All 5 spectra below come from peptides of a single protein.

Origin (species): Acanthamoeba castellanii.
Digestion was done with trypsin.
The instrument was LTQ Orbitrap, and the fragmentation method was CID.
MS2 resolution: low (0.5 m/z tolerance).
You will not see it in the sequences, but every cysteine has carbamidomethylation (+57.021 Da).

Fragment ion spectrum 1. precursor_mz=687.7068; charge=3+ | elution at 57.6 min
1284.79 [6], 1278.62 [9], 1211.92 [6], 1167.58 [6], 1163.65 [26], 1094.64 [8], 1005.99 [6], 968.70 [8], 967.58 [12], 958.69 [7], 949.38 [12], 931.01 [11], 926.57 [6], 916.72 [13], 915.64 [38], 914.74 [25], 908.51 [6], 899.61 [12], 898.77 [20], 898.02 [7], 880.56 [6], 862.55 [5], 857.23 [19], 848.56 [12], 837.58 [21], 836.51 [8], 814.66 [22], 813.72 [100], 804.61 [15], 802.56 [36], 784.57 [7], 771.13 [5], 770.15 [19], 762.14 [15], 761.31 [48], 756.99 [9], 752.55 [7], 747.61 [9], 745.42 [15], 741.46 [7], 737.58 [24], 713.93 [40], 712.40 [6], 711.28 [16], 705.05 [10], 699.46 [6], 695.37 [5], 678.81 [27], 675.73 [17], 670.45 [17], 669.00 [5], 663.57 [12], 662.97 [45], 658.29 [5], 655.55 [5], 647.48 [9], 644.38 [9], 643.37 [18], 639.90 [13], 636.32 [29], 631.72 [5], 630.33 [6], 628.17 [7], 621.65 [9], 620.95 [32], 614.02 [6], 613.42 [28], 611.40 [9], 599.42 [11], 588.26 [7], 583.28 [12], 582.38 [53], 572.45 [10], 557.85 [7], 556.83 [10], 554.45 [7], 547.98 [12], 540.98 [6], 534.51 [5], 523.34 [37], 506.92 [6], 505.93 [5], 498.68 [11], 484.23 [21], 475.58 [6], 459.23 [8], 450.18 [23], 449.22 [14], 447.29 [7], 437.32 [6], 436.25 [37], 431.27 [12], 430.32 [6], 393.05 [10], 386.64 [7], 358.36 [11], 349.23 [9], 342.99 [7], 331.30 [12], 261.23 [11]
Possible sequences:
1. RVPVFALDPVMVTISSDSK (prob. 99%)
Explained peaks: 813.72 -> b15 2+, 582.38 -> y11 2+, 662.97 -> b12 2+, 436.25 -> y4, 523.34 -> y5, 636.32 -> y6, 613.42 -> b11 2+, 1163.65 -> y11, 914.74 -> b17 2+, 737.58 -> y7, 450.18 -> b8 2+, 484.23 -> y9 2+, 898.77 -> b8, 857.23 -> b16 2+, 770.15 -> b14 2+, 670.45 -> b6, 804.61 -> b15-H2O 2+, 639.90 -> y12 2+, 899.61 -> b8 13C, 967.58 -> y9, 547.98 -> b10 2+, 331.30 -> y3-H2O, 498.68 -> b9 2+, 599.42 -> b5, 1278.62 -> y12, 349.23 -> y3, 836.51 -> y8, 968.70 -> y9 13C, 1094.64 -> b10, 437.32 -> y4 13C, 880.56 -> b8-H2O

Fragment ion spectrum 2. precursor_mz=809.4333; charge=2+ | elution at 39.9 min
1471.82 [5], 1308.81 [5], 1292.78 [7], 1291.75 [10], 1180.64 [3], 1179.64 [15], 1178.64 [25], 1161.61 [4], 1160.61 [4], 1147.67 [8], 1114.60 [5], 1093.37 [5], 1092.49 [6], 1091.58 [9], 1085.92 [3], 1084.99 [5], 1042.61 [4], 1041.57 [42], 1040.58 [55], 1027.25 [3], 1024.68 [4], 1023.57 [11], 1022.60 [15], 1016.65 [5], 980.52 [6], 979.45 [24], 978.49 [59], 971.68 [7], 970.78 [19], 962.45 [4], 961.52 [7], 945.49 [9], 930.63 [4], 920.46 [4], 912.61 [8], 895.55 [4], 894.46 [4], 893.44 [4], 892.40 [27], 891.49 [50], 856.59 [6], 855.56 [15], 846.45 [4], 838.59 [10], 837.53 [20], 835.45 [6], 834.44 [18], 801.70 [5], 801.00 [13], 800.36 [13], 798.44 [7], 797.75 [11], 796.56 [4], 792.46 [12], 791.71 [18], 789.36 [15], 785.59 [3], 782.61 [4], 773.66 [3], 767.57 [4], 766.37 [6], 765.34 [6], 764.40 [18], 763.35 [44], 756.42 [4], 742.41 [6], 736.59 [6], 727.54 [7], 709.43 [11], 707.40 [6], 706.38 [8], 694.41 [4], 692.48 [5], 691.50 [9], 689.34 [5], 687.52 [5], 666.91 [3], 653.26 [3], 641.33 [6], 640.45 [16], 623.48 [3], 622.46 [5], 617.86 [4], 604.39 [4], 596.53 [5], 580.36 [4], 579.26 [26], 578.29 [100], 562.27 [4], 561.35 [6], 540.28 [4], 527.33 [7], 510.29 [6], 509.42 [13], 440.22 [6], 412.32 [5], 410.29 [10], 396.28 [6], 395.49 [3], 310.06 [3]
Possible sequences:
1. VGAVLSLSGAGQPNGYK (prob. 99%)
Explained peaks: 578.29 -> y5, 978.49 -> y10, 1040.58 -> b12, 891.49 -> y9, 763.35 -> y7, 1041.57 -> b12 13C, 892.40 -> y9 13C, 579.26 -> y5 13C, 1178.64 -> y12, 979.45 -> y10 13C, 837.53 -> b10-H2O, 834.44 -> y8, 764.40 -> y7 13C, 640.45 -> b7, 855.56 -> b10, 1179.64 -> y12 13C, 1022.60 -> b12-H2O, 800.36 -> prec-H2O 2+, 509.42 -> b6-H2O, 709.43 -> b8-H2O, 1291.75 -> y13, 838.59 -> b10-H2O 13C, 1091.58 -> y11, 706.38 -> y6, 912.61 -> b11, 1292.78 -> y13 13C, 727.54 -> b8, 961.52 -> y10-NH3, 527.33 -> b6, 1092.49 -> y11 13C, 766.37 -> b9-H2O, 440.22 -> b5, 835.45 -> y8 13C, 561.35 -> y5-NH3, 856.59 -> b10 13C, 641.33 -> b7 13C, 510.29 -> b6-H2O 13C, 689.34 -> y6-NH3, 622.46 -> b7-H2O, 1471.82 -> b16, 1308.81 -> b15, 412.32 -> a5, 1160.61 -> y12-H2O, 894.46 -> b11-H2O, 767.57 -> b9-H2O 13C, 962.45 -> y10-NH3 13C

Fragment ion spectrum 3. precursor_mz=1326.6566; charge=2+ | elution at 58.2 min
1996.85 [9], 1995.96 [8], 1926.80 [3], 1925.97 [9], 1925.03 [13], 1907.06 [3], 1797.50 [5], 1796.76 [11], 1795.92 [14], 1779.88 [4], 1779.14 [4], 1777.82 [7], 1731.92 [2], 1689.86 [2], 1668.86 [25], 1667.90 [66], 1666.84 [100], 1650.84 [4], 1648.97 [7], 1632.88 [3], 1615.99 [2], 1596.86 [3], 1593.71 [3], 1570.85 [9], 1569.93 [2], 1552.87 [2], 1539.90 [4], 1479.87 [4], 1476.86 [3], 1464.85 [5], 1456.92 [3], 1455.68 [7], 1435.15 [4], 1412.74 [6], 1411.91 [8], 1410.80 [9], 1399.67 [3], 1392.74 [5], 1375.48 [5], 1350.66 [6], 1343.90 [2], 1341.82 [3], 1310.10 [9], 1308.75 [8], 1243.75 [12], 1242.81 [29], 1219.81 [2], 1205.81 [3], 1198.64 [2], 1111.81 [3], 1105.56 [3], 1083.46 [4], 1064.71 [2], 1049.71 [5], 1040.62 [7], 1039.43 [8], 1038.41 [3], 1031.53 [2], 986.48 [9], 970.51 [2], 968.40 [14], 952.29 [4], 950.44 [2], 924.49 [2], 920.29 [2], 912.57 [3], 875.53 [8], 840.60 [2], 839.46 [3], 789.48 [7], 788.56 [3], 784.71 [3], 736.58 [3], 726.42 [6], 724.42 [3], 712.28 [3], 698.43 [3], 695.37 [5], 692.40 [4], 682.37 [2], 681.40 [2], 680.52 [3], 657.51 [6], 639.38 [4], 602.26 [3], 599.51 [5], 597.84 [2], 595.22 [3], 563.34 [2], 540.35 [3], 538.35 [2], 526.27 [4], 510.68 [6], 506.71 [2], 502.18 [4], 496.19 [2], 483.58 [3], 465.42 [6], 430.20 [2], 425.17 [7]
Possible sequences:
1. ESLLLTAEEPGGNVGFYSADGDLLGK (prob. 99%)
Explained peaks: 1666.84 -> y17, 1667.90 -> y17 13C, 1242.81 -> y12, 968.40 -> b9-H2O, 1795.92 -> y18, 1925.03 -> y19, 1243.75 -> y12 13C, 1796.76 -> y18 13C, 1996.85 -> y20 13C, 986.48 -> b9, 1410.80 -> b14, 1925.97 -> y19 13C, 875.53 -> y9, 1995.96 -> y20, 1411.91 -> b14 13C, 1455.68 -> y14, 425.17 -> b4-H2O, 1648.97 -> y17-H2O, 657.51 -> b6, 1392.74 -> b14-H2O, 639.38 -> b6-H2O, 1083.46 -> b10, 788.56 -> y8, 1907.06 -> y19-H2O, 1341.82 -> y13, 1596.86 -> b16-H2O, 602.26 -> y6, 1038.41 -> y10, 839.46 -> b8-H2O, 430.20 -> y4, 1569.93 -> y16, 1552.87 -> y16-NH3, 538.35 -> b5-H2O

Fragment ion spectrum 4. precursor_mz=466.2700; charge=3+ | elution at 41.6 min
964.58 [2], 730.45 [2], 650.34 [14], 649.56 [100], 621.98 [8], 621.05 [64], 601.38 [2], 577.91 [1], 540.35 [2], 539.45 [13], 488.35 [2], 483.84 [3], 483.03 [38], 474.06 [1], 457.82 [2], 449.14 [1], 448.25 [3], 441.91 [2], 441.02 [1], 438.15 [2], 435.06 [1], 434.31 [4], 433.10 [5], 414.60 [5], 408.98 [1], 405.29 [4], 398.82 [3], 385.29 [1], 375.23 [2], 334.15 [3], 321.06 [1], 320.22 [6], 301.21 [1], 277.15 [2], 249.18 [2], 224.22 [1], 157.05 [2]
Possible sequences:
1. VGYLPHEIIVTR (prob. 99%)
Explained peaks: 649.56 -> y11 2+, 621.05 -> y10 2+, 483.03 -> y8 2+, 539.45 -> y9 2+, 320.22 -> b3, 433.10 -> b4, 405.29 -> a4, 334.15 -> b6 2+, 398.82 -> b7 2+, 157.05 -> b2, 730.45 -> y6, 488.35 -> y4, 964.58 -> y8

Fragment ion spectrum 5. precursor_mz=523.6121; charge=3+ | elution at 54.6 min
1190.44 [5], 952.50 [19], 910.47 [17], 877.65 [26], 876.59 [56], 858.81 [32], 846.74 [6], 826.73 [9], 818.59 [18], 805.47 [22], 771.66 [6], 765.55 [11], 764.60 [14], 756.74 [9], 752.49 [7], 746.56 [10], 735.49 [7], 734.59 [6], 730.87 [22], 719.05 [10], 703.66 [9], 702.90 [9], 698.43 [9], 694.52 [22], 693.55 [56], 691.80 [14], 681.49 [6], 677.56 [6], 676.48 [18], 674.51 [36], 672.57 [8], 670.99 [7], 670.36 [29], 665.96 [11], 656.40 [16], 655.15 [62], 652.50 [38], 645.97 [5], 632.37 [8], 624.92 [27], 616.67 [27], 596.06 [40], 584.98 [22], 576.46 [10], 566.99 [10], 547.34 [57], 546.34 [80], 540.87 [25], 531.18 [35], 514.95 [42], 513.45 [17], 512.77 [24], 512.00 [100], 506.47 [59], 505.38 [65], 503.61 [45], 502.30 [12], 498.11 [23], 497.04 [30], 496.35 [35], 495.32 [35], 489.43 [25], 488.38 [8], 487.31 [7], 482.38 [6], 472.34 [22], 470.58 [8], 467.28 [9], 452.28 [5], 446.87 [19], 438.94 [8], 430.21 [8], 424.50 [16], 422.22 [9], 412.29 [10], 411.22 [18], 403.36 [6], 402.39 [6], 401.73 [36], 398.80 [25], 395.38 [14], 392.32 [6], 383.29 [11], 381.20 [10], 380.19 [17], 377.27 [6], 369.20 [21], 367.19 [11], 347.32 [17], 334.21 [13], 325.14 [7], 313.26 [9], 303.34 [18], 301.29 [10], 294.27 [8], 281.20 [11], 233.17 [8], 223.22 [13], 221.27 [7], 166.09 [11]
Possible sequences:
1. LFTFPAGAAFGSVQR (prob. 99%)
Explained peaks: 546.34 -> y5, 655.15 -> y13 2+, 693.55 -> y6, 876.59 -> b9, 503.61 -> b10-H2O 2+, 531.18 -> y11 2+, 877.65 -> b9 13C, 489.43 -> y4, 540.87 -> b11 2+, 694.52 -> y6 13C, 805.47 -> b8, 472.34 -> y4-NH3, 446.87 -> y9 2+, 676.48 -> y6-NH3, 303.34 -> y2, 347.32 -> y6 2+, 764.60 -> y7, 438.94 -> b9 2+, 403.36 -> b8 2+, 734.59 -> b7, 482.38 -> y10 2+, 402.39 -> y3, 645.97 -> y13-H2O 2+

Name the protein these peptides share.
Leucine-binding protein domain-containing protein (ACA1_109120, L8GCL7).

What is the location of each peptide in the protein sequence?
ESLLLTAEEPGGNVGFYSADGDLLGK (27-52), VGYLPHEIIVTR (55-66), LFTFPAGAAFGSVQR (106-120), RVPVFALDPVMVTISSDSK (302-320), VGAVLSLSGAGQPNGYK (377-393).

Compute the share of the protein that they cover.
The peptides cover 89 of the 601 residues, i.e. 15%.